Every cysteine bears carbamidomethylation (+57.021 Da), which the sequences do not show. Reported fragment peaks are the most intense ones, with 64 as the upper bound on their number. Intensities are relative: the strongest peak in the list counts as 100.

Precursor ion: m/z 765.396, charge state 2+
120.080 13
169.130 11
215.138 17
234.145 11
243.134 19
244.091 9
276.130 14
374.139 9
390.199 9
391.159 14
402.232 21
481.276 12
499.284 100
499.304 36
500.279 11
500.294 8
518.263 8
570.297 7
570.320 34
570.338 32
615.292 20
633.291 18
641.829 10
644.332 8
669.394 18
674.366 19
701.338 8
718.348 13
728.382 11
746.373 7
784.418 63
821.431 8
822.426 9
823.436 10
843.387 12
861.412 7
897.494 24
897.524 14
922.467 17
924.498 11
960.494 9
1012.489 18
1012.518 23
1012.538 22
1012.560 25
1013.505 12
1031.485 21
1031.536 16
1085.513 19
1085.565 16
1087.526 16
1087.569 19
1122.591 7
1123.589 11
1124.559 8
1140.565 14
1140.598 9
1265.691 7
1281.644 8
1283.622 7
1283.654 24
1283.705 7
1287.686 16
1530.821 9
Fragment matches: y2 +SK = 234.145, y4 +PA = 402.232, y5 +P = 499.284, y6 +A = 570.320, y7 +V = 669.394, y8 +D = 784.418, y9 +I = 897.494, y10 +D = 1012.538, y11 +Q = 1140.598, y12++ +F = 644.332, b2 +EL = 243.134, b3 +F = 390.199, b4 +Q = 518.263, b5 +D = 633.291, b6 +I = 746.373, b7 +D = 861.412, b9 +VA = 1031.485, y5-H2O = 481.276, y11-H2O = 1122.591, b7-H2O = 843.387, b9-H2O = 1013.505, a2 = 215.138, int QD = 244.091, int FQD = 391.159, imm. F = 120.080
Peptide call: ELFQDIDVAPPASK [secure, 99%]
Modifications: none | Calculated monoisotopic mass: 1528.7773 Da | Intensity explained: 47% | Bond coverage: 10 of 13 | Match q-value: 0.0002 | Protein match: Cation-transporting ATPase (D915_003761, A0A4E0RDJ6) | Location: 1307-1320 | Species: Fasciola hepatica | Precursor neutral mass: 1528.777 Da

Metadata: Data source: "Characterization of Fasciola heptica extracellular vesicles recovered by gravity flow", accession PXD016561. Material from Fasciola hepatica was analysed. Conditions of this sample: material: extracellular vesicles from excretory-secretory products; time: adult stage, 5 h culture; extract: gravity flow dialysis isolation. The peptides result from digestion with trypsin.